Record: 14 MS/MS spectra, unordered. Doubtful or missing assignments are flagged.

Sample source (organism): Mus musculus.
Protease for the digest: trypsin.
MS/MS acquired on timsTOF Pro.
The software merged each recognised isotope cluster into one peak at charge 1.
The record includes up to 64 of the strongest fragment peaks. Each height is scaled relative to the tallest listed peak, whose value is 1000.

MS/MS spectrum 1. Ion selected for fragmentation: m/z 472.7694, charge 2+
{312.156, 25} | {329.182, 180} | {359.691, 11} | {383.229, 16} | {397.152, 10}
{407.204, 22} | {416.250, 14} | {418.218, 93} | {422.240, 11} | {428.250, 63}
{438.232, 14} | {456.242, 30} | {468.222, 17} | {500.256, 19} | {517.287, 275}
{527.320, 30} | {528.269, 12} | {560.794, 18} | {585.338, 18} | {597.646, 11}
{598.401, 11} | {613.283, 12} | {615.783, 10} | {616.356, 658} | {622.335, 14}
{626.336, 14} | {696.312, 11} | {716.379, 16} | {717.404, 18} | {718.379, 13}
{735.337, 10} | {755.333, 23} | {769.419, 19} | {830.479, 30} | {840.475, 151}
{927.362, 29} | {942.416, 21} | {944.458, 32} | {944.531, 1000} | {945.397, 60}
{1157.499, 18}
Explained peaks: 418.218 -> y3+ | 517.287 -> y4+ | 616.356 -> y5+ | 830.479 -> y6+ | 329.182 -> b2+ | 428.250 -> b3+ | 527.320 -> b4+ | 500.256 -> y4-NH3+ | 312.156 -> b2-NH3+ | 944.531 -> precursor+
Match: NK(hib)VVGWR
Confidence: high, 90%

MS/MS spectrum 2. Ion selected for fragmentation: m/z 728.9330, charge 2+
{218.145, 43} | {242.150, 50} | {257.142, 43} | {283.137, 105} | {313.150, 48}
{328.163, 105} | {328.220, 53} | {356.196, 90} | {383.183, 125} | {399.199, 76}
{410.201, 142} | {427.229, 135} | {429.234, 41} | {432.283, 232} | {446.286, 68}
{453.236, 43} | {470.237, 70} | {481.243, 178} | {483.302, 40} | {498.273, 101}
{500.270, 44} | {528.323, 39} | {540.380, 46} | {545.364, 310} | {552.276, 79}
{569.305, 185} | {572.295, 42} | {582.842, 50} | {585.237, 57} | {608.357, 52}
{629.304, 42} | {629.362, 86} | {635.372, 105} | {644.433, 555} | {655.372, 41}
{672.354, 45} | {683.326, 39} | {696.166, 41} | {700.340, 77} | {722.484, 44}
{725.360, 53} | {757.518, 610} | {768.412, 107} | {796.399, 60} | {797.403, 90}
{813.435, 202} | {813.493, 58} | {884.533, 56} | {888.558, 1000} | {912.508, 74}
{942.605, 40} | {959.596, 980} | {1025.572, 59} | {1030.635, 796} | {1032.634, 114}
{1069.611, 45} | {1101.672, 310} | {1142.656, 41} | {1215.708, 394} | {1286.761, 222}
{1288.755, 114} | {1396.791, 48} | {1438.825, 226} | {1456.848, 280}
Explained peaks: 432.283 -> y3+ | 545.364 -> y4+ | 644.433 -> y5+ | 757.518 -> y6+ | 888.558 -> y7+ | 959.596 -> y8+ | 1030.635 -> y9+ | 1101.672 -> y10+ | 1215.708 -> y11+ | 608.357 -> y11++ | 1286.761 -> y12+ | 242.150 -> b3+ | 356.196 -> b4+ | 427.229 -> b5+ | 498.273 -> b6+ | 569.305 -> b7+ | 700.340 -> b8+ | 813.435 -> b9+ | 912.508 -> b10+ | 1025.572 -> b11+ | 635.372 -> y12-NH3++ | 410.201 -> b5-NH3+ | 481.243 -> b6-NH3+ | 552.276 -> b7-NH3+ | 683.326 -> b8-NH3+ | 796.399 -> b9-NH3+ | 672.354 -> a8+ | 1456.848 -> precursor+ | 328.163 -> int. ANAA | 328.220 -> int. LK(hib)
Match: AVANAAAMLVLK(hib)AK
Confidence: high, 85%

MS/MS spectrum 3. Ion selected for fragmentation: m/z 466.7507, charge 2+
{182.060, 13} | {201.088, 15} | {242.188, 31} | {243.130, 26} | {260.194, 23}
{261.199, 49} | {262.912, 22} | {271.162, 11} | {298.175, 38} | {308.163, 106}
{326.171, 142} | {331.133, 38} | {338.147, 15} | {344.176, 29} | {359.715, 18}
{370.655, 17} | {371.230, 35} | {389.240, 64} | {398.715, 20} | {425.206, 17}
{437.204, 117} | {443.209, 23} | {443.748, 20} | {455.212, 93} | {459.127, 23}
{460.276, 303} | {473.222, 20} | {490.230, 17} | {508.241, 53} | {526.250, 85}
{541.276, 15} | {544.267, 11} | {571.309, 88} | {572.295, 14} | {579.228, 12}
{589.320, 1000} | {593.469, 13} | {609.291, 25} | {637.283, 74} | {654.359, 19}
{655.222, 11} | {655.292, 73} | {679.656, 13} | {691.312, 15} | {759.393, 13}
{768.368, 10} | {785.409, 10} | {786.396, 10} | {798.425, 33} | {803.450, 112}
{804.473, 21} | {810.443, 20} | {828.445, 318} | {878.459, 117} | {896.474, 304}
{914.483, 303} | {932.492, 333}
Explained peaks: 260.194 -> y2+ | 389.240 -> y3+ | 460.276 -> y4+ | 589.320 -> y5+ | 803.450 -> y6+ | 344.176 -> b2+ | 473.222 -> b3+ | 544.267 -> b4+ | 786.396 -> b6+ | 242.188 -> y2-H2O+ | 371.230 -> y3-H2O+ | 571.309 -> y5-H2O+ | 572.295 -> y5-NH3+ | 326.171 -> b2-H2O+ | 455.212 -> b3-H2O+ | 526.250 -> b4-H2O+ | 655.292 -> b5-H2O+ | 768.368 -> b6-H2O+ | 932.492 -> precursor+ | 201.088 -> int. EA
Match: EK(hib)EAELK
Confidence: high, 90%

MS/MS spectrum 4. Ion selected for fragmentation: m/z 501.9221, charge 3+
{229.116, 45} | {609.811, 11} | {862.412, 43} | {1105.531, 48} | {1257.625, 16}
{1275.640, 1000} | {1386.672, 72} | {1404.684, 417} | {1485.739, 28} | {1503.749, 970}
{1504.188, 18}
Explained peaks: 862.412 -> y7+ | 1105.531 -> y9+ | 609.811 -> y10++ | 1275.640 -> y11+ | 1404.684 -> y12+ | 229.116 -> b2+ | 1257.625 -> y11-H2O+ | 1386.672 -> y12-H2O+ | 1503.749 -> precursor+
Match: VEGLDKDGEK(hib)EAK
Confidence: very low, 35%

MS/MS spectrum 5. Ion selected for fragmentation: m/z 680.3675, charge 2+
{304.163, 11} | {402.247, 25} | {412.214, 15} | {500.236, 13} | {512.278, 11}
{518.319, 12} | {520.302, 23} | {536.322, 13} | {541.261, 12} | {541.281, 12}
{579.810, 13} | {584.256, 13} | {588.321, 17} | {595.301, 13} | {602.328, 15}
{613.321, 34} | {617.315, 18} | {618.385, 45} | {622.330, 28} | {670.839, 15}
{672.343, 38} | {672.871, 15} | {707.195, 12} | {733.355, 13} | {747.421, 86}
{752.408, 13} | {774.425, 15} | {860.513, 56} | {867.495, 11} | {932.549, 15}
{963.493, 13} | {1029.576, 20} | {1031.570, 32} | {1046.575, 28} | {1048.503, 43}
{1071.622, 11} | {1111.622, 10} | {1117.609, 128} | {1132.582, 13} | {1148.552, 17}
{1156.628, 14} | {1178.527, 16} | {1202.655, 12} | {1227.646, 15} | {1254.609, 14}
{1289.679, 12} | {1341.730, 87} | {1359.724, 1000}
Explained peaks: 618.385 -> y5+ | 747.421 -> y6+ | 860.513 -> y7+ | 1046.575 -> y9+ | 1117.609 -> y10+ | 500.236 -> b5+ | 613.321 -> b6+ | 595.301 -> b6-H2O+
Match: LEADALEVK(hib)ASK
Confidence: very low, 25%
Other possibilities: LEADALEVKASK(hib) (very low, 15%)
Positional isomers that this scan does not fully resolve.

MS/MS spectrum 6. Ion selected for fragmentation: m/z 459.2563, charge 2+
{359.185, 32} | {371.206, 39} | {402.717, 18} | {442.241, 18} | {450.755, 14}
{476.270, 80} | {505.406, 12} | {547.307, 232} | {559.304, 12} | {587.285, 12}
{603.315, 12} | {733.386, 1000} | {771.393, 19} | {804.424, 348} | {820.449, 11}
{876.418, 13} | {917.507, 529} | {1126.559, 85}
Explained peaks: 476.270 -> y3+ | 547.307 -> y4+ | 733.386 -> y5+ | 804.424 -> y6+ | 402.717 -> y6++ | 371.206 -> b3+ | 442.241 -> b4+ | 771.393 -> b6+ | 917.507 -> precursor+ | 587.285 -> int. WAK(lac)E
Match: LAWAK(lac)EK
Confidence: moderate, 70%

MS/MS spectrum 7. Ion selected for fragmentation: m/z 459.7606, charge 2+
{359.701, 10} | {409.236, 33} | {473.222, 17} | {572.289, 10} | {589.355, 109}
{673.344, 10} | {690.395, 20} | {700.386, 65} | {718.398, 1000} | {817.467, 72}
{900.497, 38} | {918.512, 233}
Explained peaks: 589.355 -> y4+ | 718.398 -> y5+ | 359.701 -> y5++ | 817.467 -> y6+ | 409.236 -> y6++ | 673.344 -> b5+ | 700.386 -> y5-H2O+ | 918.512 -> precursor+ | 473.222 -> int. EEK(hib) | 572.289 -> int. VEEK(hib)
Match: TVEEK(hib)VK
Confidence: moderate, 80%

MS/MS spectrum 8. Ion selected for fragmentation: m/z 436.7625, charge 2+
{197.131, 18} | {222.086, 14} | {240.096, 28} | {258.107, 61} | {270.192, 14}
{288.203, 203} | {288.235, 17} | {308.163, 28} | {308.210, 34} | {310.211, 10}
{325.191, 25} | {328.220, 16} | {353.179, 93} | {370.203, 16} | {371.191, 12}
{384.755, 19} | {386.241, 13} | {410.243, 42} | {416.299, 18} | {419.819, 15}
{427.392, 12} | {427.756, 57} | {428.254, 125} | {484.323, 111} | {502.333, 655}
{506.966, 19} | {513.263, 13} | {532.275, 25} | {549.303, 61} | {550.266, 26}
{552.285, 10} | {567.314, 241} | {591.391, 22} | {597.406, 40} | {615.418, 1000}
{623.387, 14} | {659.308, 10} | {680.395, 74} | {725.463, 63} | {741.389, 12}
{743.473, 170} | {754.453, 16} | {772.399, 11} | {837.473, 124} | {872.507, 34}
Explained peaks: 502.333 -> y3+ | 615.418 -> y4+ | 308.210 -> y4++ | 743.473 -> y6+ | 258.107 -> b3+ | 371.191 -> b4+ | 484.323 -> y3-H2O+ | 597.406 -> y4-H2O+ | 240.096 -> b3-H2O+ | 353.179 -> b4-H2O+ | 680.395 -> b6-H2O+ | 427.756 -> precursor-H2O++ | 328.220 -> int. LK(hib)
Match: EAGLLK(hib)R
Confidence: low, 60%
Other possibilities: EAGLK(hib)LR (very low, 15%)
The peaks leave doubt about the order of one residue pair.

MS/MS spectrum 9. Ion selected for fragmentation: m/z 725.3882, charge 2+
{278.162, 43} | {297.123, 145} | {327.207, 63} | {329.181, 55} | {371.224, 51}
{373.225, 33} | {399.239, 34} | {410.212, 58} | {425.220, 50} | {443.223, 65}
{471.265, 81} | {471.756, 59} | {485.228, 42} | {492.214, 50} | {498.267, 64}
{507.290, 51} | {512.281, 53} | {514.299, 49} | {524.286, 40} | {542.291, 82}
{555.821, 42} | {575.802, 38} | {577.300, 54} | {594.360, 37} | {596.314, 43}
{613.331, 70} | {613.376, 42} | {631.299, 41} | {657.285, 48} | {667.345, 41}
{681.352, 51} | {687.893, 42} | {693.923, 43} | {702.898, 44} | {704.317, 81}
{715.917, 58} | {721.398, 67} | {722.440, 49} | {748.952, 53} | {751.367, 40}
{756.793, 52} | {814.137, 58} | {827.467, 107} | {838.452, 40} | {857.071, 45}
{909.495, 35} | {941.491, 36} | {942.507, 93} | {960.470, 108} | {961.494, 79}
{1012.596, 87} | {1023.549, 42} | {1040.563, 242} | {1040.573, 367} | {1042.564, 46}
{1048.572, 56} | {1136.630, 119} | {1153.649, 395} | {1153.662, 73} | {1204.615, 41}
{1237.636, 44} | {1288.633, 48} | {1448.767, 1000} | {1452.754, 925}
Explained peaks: 297.123 -> y2+ | 410.212 -> y3+ | 329.181 -> b3+ | 443.223 -> b4+ | 542.291 -> b5+ | 613.331 -> b6+ | 827.467 -> b7+ | 941.491 -> b8+ | 471.265 -> b8++ | 1040.573 -> b9+ | 1153.662 -> b10+ | 425.220 -> b4-H2O+ | 524.286 -> b5-H2O+ | 596.314 -> b6-NH3+ | 1023.549 -> b9-NH3+ | 512.281 -> b9-NH3++ | 1136.630 -> b10-NH3+ | 514.299 -> a5+
Match: LNTNVAK(hib)NVIMF
Confidence: high, 90%

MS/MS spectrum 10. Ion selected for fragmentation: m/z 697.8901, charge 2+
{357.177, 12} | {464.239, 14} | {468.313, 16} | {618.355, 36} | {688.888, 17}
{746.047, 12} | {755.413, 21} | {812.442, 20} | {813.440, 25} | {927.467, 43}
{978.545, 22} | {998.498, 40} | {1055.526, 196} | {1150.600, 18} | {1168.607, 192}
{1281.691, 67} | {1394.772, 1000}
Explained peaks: 618.355 -> y5+ | 755.413 -> y6+ | 812.442 -> y7+ | 927.467 -> y8+ | 464.239 -> y8++ | 998.498 -> y9+ | 1055.526 -> y10+ | 1168.607 -> y11+ | 1281.691 -> y12+ | 468.313 -> b5+ | 1150.600 -> y11-H2O+ | 688.888 -> precursor-H2O++ | 1394.772 -> precursor+ | 357.177 -> int. IGAD
Match: LLIGADGHK(lac)SGVR
Confidence: high, 85%

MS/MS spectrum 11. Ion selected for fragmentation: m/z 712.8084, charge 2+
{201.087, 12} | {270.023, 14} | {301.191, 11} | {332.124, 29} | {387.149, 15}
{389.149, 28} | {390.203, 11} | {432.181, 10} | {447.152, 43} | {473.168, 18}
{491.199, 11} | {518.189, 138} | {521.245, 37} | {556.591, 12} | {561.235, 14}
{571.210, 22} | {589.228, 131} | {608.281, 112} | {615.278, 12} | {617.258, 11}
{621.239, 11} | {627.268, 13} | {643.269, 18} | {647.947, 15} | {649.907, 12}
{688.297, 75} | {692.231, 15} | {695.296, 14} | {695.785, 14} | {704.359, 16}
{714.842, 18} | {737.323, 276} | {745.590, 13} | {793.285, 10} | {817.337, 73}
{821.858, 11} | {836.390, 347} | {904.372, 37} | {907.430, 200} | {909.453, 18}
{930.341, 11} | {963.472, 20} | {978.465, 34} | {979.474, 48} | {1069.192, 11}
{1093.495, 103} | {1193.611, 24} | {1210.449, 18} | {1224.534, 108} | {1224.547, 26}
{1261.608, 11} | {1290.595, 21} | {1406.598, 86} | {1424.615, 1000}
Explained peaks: 521.245 -> y3+ | 608.281 -> y4+ | 737.323 -> y5+ | 836.390 -> y6+ | 907.430 -> y7+ | 978.465 -> y8+ | 1093.495 -> y9+ | 1224.534 -> y10+ | 201.087 -> b2+ | 332.124 -> b3+ | 447.152 -> b4+ | 518.189 -> b5+ | 589.228 -> b6+ | 688.297 -> b7+ | 817.337 -> b8+ | 904.372 -> b9+ | 571.210 -> b6-H2O+ | 561.235 -> a6+ | 1424.615 -> precursor+ | 389.149 -> int. MDAA
Match: AEMDAAVESC(cam)K(cm)R
Confidence: moderate, 75%

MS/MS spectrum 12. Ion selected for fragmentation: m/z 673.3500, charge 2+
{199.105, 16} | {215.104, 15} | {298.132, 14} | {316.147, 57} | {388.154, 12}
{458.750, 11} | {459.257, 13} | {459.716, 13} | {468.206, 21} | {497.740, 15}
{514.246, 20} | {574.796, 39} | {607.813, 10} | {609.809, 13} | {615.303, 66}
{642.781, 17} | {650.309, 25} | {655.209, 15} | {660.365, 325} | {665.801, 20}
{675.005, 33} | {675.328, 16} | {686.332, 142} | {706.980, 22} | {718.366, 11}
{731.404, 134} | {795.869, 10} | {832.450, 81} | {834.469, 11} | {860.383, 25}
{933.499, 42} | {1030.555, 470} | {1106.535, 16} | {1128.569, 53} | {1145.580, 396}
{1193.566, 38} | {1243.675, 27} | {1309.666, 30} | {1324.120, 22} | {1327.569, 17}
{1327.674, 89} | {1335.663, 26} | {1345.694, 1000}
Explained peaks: 660.365 -> y5+ | 731.404 -> y6+ | 832.450 -> y7+ | 933.499 -> y8+ | 1030.555 -> y9+ | 1145.580 -> y10+ | 316.147 -> b3+ | 514.246 -> b5+ | 615.303 -> b6+ | 686.332 -> b7+ | 459.257 -> y3-NH3+ | 1128.569 -> y10-NH3+ | 1345.694 -> precursor+ | 199.105 -> int. PT | 215.104 -> int. VD
Match: TVDPTTAPSK(lac)TR
Confidence: high, 90%

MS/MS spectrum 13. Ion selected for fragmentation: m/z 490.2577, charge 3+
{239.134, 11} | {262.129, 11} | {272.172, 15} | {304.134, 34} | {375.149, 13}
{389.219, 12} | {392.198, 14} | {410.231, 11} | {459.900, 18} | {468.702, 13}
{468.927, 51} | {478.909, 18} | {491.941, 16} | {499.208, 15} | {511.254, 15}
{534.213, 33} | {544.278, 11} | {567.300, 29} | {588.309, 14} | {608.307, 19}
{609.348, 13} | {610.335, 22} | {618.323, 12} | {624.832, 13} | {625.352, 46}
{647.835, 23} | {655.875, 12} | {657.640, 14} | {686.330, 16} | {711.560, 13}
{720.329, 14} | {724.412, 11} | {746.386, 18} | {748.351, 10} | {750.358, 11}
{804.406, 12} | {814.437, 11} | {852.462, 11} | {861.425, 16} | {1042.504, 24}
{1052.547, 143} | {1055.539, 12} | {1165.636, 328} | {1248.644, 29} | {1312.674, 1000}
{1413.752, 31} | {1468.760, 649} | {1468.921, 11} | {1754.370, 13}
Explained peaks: 272.172 -> y2+ | 609.348 -> y5+ | 1052.547 -> y8+ | 1165.636 -> y9+ | 389.219 -> y9+++ | 1312.674 -> y10+ | 304.134 -> b3+ | 647.835 -> b11++ | 392.198 -> y3-NH3+ | 468.927 -> precursor-CH4SO+++ | 1468.760 -> precursor+
Match: GVM(ox)INK(hib)DVTHPR
Confidence: high, 85%

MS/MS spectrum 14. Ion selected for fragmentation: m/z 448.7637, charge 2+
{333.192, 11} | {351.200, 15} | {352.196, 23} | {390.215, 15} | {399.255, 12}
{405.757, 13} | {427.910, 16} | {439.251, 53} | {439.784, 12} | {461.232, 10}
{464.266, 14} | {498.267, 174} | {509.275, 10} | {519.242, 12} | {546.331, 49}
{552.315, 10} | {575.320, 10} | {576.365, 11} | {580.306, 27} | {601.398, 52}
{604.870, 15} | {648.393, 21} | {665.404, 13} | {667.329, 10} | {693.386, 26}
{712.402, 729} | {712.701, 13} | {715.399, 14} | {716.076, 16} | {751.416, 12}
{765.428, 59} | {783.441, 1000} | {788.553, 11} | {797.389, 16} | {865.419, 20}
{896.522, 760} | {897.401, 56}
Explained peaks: 351.200 -> y3+ | 498.267 -> y4+ | 712.402 -> y5+ | 783.441 -> y6+ | 399.255 -> b3+ | 546.331 -> b4+ | 693.386 -> b5+ | 333.192 -> y3-H2O+ | 896.522 -> precursor+ | 509.275 -> int. K(hib)FF | 580.306 -> int. AK(hib)FF
Match: IAK(hib)FFGK
Confidence: high, 90%